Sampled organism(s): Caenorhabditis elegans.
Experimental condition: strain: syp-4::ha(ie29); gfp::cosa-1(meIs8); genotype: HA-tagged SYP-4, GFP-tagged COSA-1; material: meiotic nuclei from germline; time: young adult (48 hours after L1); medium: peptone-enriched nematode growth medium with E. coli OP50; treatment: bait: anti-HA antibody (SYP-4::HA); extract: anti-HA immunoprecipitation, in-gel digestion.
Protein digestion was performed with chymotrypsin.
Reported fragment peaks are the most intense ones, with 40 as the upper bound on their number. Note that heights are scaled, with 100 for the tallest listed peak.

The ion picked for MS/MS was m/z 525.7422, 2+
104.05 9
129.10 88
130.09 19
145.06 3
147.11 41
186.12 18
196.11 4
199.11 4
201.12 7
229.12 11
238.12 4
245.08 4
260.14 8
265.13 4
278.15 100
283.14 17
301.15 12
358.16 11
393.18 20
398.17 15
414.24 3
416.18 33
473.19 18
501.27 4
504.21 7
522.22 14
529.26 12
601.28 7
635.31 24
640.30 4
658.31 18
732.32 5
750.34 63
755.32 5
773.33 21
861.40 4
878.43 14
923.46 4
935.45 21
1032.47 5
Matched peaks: {"147.11": "y1", "278.15": "y2", "393.18": "y3", "522.22": "y4", "635.31": "y5", "750.34": "y6", "878.43": "y7", "935.45": "y8", "301.15": "b3", "416.18": "b4", "529.26": "b5", "658.31": "b6", "773.33": "b7", "129.10": "y1-H2O", "130.09": "y1-NH3", "260.14": "y2-H2O", "504.21": "y4-H2O", "732.32": "y6-H2O", "861.40": "y7-NH3", "283.14": "b3-H2O", "398.17": "b4-H2O", "640.30": "b6-H2O", "755.32": "b7-H2O", "145.06": "a2", "501.27": "a5", "186.12": "int(GK)", "201.12": "int(DL-CO)", "229.12": "int(DL)", "245.08": "int(ED)", "358.16": "int(DLE)", "414.24": "int(GKDL)", "473.19": "int(DLED)", "104.05": "immonium M"}
Putative peptide: DGKDLEDMK
Assignment confidence: 0.99
Modifications: none | Molecular formula: C42H71N11O18S | Calculated mass: 1049.4699 Da | Share of listed intensity explained: 95% | Backbone bonds with an ion: 8 of 8 | Protein: Probable aconitate hydratase, mitochondrial (aco-2, P34455) | Location: 569-577 | Species: Caenorhabditis elegans | Cleavage: one end was not made by the enzyme | Residues whose order the peaks leave open: none